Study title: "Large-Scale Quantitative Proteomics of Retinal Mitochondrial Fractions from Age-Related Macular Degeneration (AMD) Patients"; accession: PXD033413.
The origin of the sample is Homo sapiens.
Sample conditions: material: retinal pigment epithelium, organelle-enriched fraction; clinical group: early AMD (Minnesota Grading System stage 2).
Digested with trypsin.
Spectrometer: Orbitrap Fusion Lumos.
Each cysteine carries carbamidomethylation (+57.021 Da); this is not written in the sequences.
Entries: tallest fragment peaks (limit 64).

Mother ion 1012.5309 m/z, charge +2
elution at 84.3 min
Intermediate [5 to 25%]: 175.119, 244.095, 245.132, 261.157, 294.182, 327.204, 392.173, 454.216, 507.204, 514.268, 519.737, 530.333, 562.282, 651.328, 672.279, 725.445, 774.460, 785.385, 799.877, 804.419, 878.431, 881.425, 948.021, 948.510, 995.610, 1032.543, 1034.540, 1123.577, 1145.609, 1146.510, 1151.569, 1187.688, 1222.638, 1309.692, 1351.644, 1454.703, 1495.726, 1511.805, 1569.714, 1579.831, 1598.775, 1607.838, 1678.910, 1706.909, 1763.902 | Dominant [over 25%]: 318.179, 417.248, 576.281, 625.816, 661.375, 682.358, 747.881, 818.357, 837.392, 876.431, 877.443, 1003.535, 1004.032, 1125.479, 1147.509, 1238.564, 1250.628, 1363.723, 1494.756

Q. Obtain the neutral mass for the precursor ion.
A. 2023.047 Da, obtained as 2 × (m/z − 1.00728).

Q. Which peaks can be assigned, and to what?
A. 261.157 = y2, 318.179 = y3, 417.248 = y4, 530.333 = y5, 661.375 = y6, 774.460 = y7, 1187.688 = y11, 948.021 = y17^2+, 514.268 = b4, 651.328 = b5, 837.392 = b7, 519.737 = b9^2+, 1151.569 = b10, 576.281 = b10^2+, 1250.628 = b11, 625.816 = b11^2+, 1363.723 = b12, 682.358 = b12^2+, 1494.756 = b13, 747.881 = b13^2+, 1607.838 = b14, 804.419 = b14^2+, 1706.909 = b15, 1579.831 = a14, 1678.910 = a15, 1003.535 = precursor-H2O^2+, 1004.032 = precursor-NH3^2+, 245.132 = IM internal, 327.204 = NIV internal

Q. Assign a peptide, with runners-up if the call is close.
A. ELRDHADSNIVIMLVGNK 99%